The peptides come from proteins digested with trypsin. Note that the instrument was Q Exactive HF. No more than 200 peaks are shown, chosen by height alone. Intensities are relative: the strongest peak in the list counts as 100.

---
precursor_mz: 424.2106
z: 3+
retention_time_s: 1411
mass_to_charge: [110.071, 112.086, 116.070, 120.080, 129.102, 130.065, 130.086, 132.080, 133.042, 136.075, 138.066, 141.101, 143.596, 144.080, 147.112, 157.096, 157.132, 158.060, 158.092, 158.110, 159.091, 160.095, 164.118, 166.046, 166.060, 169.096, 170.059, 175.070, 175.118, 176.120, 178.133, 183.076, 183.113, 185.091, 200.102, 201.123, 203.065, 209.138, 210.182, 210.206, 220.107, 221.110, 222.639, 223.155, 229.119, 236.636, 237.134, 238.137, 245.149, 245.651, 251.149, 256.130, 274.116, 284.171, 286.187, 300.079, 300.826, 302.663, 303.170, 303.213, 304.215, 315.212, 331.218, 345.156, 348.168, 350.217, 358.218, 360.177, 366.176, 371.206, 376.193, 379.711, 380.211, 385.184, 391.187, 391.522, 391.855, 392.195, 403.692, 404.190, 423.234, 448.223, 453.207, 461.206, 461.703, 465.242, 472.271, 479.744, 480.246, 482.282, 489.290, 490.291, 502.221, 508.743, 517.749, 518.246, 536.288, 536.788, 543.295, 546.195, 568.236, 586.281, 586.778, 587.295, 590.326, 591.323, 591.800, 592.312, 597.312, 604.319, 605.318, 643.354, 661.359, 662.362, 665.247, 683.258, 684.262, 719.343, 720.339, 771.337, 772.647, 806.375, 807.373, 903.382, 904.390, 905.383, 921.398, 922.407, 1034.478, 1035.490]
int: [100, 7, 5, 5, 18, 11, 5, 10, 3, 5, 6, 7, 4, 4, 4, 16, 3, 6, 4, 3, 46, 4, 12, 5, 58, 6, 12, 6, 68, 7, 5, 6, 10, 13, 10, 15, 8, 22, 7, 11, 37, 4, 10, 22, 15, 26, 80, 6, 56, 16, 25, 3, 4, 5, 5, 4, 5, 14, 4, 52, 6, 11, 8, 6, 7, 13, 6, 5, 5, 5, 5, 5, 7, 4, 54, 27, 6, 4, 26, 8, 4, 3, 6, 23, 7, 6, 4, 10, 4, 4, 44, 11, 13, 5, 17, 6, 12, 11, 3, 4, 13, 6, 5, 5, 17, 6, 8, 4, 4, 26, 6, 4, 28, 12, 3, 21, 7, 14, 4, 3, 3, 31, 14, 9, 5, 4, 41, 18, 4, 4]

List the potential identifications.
{"VHLDSDDWKR": "99%"}

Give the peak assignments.
110.071 = immonium H, 112.086 = immonium R-NH3, 143.596 = y2-NH3++, 158.092 = y1-NH3, 159.091 = immonium W, 160.095 = immonium W isotope, 175.070 = int DS-CO, 175.118 = y1, 176.120 = y1 isotope, 201.123 = int LD-CO, 203.065 = int DS, 209.138 = a2, 223.155 = int HL-CO, 229.119 = int LD, 236.636 = y3-NH3++, 237.134 = b2, 238.137 = b2 isotope, 245.149 = y3++, 245.651 = y3++ isotope, 251.149 = int HL, 286.187 = y2-NH3, 302.663 = y4++, 303.213 = y2, 304.215 = y2 isotope, 350.217 = b3, 360.177 = y5++, 366.176 = int HLD, 391.187 = y9+++, 391.522 = y9+++ isotope, 391.855 = y9+++ 2nd isotope, 403.692 = y6++, 404.190 = y6++ isotope, 453.207 = int HLDS, 461.206 = y7++, 461.703 = y7++ isotope, 465.242 = b4, 472.271 = y3-NH3, 489.290 = y3, 490.291 = y3 isotope, 508.743 = y8-H2O++, 517.749 = y8++, 518.246 = y8++ isotope, 586.281 = y9++, 586.778 = y9++ isotope, 587.295 = y4-NH3, 604.319 = y4, 605.318 = y4 isotope, 719.343 = y5, 806.375 = y6, 807.373 = y6 isotope, 903.382 = y7-H2O, 904.390 = y7-H2O isotope, 921.398 = y7, 922.407 = y7 isotope, 1034.478 = y8, 1035.490 = y8 isotope